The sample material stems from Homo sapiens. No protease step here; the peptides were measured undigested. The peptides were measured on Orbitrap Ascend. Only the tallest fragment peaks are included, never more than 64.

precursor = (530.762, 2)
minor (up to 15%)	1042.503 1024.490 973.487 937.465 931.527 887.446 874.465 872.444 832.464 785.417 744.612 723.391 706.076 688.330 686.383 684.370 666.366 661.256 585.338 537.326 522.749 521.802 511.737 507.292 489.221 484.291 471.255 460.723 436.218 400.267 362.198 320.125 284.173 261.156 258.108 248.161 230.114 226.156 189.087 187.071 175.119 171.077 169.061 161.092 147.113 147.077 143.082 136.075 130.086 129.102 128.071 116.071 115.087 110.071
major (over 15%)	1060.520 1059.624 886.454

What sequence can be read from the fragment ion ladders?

Precursor m/z 530.762, charge 2+, neutral mass 1059.509 Da.

Stepping through the y ions from the C-terminus, beginning from water plus a proton (19.018):
y1 175.119: +156.101 = R
y3 400.267: +225.148 = a gap that may be K + P (this step gives no order)
y4 537.326: +137.059 = H
y5 666.366: +129.040 = E
y6 723.391: +57.025 = G
y7 886.454: +163.063 = Y
y8 973.487: +87.033 = S
End of the y ladder to MH+: 87.03 = S

Sequence with mass gaps: SSYGEH[225.148 Da]R.

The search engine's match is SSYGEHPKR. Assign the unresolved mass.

225.148: PK, 225.148 by calculation
Calculated mass 1059.510 Da; observed 1059.509 Da.

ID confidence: almost certain, 99%
Labelled peaks: parent (1060.520); y7 (886.454); y6 (723.391); y3 (400.267); y8 (973.487); y4 (537.326); Imm-Y (136.075); Imm-H (110.071); y1 (175.119); b6 (661.256); a2 (147.077); y6^2 (362.198); b3-18 (320.125); y5 (666.366)